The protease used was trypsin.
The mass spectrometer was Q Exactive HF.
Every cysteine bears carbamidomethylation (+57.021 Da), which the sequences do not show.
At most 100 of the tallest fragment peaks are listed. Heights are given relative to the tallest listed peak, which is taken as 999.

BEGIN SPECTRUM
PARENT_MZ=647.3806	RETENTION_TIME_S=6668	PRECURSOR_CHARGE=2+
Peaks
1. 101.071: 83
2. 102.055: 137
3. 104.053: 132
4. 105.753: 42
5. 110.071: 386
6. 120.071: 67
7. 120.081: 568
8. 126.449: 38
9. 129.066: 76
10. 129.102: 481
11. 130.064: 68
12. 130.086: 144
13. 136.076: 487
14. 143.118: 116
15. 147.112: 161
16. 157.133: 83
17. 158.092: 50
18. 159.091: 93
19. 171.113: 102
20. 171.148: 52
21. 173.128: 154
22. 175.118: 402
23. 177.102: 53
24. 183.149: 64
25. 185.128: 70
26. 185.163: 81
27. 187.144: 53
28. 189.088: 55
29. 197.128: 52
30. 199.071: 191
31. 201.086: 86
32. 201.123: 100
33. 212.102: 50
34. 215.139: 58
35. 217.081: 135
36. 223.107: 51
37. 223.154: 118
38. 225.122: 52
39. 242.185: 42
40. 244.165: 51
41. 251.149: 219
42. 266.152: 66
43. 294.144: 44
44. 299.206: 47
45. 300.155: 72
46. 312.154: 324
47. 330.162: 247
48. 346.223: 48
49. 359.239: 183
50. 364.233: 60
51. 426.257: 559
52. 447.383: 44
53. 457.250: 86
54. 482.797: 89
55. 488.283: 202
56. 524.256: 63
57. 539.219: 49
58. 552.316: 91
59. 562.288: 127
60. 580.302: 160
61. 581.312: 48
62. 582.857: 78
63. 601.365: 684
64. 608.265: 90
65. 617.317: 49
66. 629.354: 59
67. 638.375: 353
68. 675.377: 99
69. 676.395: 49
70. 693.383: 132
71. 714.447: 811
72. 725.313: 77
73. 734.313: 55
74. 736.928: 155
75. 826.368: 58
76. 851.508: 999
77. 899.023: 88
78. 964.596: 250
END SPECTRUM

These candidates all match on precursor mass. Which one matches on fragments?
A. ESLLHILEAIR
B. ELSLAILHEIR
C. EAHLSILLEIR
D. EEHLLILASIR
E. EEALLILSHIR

Choice A, ESLLHILEAIR. Number of matched b and y ions: 14 for A, 7 for B, 3 for C, 2 for D and 2 for E.

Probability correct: 0.99
Marked peaks:
| m/z | ion |
|---|---|
| 102.055 | a(1) |
| 110.071 | imm H |
| 157.133 | int. AI-CO |
| 158.092 | y(1)-NH3 |
| 173.128 | int. SL-CO |
| 175.118 | y(1) |
| 185.128 | int. AI |
| 189.088 | a(2) |
| 199.071 | b(2)-H2O |
| 201.086 | int. EA |
| 201.123 | int. SL |
| 217.081 | b(2) |
| 223.154 | int. LH-CO |
| 251.149 | int. LH |
| 312.154 | b(3)-H2O |
| 330.162 | b(3) |
| 359.239 | y(3) |
| 364.233 | int. LLH |
| 426.257 | y(7) 2+ |
| 482.797 | y(8) 2+ |
| 488.283 | y(4) |
| 552.316 | a(5) |
| 580.302 | b(5) |
| 582.857 | y(10) 2+ |
| 601.365 | y(5) |
| 638.375 | parent-H2O 2+ |
| 675.377 | b(6)-H2O |
| 693.383 | b(6) |
| 714.447 | y(6) |
| 851.508 | y(7) |
| 964.596 | y(8) |